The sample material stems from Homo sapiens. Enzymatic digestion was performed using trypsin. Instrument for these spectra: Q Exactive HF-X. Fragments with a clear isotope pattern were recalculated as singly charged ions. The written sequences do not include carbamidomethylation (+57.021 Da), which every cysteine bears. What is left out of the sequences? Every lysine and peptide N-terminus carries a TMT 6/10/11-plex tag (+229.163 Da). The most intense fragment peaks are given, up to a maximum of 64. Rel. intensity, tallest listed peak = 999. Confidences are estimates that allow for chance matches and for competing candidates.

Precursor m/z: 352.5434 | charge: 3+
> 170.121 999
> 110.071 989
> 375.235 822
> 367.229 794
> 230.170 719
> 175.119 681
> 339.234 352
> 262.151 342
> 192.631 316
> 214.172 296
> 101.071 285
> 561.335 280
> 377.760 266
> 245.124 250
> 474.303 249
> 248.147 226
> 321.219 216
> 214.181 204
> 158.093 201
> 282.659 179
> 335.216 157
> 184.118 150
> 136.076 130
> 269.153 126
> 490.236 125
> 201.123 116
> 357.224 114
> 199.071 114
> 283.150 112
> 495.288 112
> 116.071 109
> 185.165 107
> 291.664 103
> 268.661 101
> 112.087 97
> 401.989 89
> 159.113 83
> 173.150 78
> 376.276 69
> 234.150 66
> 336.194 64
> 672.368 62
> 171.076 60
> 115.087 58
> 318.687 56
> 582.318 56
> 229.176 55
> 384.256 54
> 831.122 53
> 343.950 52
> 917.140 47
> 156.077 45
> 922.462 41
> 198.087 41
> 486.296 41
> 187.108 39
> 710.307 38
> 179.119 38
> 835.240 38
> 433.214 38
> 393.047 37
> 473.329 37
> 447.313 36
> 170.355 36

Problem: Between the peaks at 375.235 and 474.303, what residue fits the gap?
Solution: For a gap of 99.068, the match is valine (V), with residue mass 99.068.

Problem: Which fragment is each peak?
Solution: 101.071 [immonium Q] | 110.071 [immonium H] | 112.087 [immonium R-NH3] | 158.093 [y1-NH3] | 159.113 [int. SV-CO] | 175.119 [y1] | 184.118 [b1^2+] | 187.108 [int. SV] | 201.123 [int. IS] | 230.170 [tag ion] | 245.124 [y2-NH3] | 248.147 [b2^2+] | 262.151 [y2] | 282.659 [b3-H2O^2+] | 283.150 [b3-NH3^2+] | 291.664 [b3^2+] | 336.194 [y6-H2O^2+] | 339.234 [a1] | 357.224 [y3-H2O] | 367.229 [b1] | 375.235 [y3] | 474.303 [y4] | 495.288 [b2] | 561.335 [y5] | 582.318 [b3] | 672.368 [y6-NH3]

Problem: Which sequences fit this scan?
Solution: {"HQSVISR": "very high, 99%"}